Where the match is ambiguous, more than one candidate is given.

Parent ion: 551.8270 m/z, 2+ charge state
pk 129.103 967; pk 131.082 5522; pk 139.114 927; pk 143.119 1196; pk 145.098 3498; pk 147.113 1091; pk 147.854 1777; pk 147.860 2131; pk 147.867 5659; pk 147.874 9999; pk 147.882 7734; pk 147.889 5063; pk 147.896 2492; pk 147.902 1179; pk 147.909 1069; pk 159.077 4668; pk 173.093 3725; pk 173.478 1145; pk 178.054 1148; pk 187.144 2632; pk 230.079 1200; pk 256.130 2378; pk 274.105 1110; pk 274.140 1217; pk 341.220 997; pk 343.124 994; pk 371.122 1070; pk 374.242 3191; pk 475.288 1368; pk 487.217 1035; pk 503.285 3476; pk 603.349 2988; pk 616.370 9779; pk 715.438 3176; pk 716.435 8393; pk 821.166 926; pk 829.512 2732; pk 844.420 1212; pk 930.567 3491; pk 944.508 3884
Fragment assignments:
129.103 → y(1)-H2O
145.098 → a(2)
147.113 → y(1)
173.093 → b(2)
256.130 → b(3)-H2O
274.140 → b(3)
475.288 → y(4)
603.349 → y(5)
716.435 → y(6)
829.512 → y(7)
930.567 → y(8)
Rank 1: TATIIQSQLK
Estimated confidence: 99%
Alternatives: none in contention
Elemental formula: C48H87N13O16
Monoisotopic mass: 1101.6394 Da
Intensity explained: 27%
Bonds covered: 6 of 9
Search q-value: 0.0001
Residues whose order the peaks leave open: T1-A2, S7-L9

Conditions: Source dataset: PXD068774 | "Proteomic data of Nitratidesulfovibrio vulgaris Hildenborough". This one is from Nitratidesulfovibrio vulgaris str. Hildenborough. The sample: strain: Hildenborough DSM 644; material: whole cell pellet; treatment: no sulfamethoxazole; dose: 0 µM; medium: hydrogen, acetate, sulfate; time: day 31, late stationary phase; extract: tryptic digest of crude extract. Digested with trypsin. Spectra were acquired by HCD fragmentation; the instrument was Orbitrap Fusion.